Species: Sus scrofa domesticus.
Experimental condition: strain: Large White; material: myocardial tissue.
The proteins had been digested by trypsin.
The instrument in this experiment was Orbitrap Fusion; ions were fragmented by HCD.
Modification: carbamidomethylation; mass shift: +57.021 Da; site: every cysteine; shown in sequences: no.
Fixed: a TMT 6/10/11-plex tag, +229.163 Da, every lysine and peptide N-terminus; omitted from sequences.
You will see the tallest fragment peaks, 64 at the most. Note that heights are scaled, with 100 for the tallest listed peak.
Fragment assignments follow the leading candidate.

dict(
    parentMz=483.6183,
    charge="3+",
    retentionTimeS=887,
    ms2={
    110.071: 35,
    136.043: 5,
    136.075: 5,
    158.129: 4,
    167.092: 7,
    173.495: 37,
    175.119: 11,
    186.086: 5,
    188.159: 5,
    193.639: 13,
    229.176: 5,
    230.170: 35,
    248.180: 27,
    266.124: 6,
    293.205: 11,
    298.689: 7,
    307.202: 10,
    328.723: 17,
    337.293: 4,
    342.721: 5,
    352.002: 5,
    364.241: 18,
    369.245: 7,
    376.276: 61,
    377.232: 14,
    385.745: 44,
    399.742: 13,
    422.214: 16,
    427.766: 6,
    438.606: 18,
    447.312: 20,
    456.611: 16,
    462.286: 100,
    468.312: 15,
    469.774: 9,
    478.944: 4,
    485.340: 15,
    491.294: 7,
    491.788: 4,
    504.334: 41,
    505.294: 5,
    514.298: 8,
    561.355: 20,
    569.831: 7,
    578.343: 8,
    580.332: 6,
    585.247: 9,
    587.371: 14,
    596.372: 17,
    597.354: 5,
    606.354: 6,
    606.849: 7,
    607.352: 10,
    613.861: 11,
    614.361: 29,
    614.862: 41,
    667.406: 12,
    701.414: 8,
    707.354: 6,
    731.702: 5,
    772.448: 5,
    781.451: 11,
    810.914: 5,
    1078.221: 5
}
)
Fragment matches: precursor-64^3 (462.286), y1 (376.276), y3 (504.334), cleaved tag (230.170), y2 (447.312), b3-17 (596.372), b2 (485.340), b2-17 (468.312), y4-64 (587.371), b5^2 (399.742), b1^2 (193.639), b4-17 (667.406), b5-17 (781.451), b3^2 (307.202), y5-64 (701.414), b3-17^2 (298.689), b4^2 (342.721), y6-64 (772.448)
Shortlist:
* RVQANM[+15.9949]GAK - firm
Mods: oxidation on M6 | Theoretical neutral mass: 1447.8335 Da | Error: -0.3 ppm | Neutral mass: 1447.833 Da | Order taken from the database: none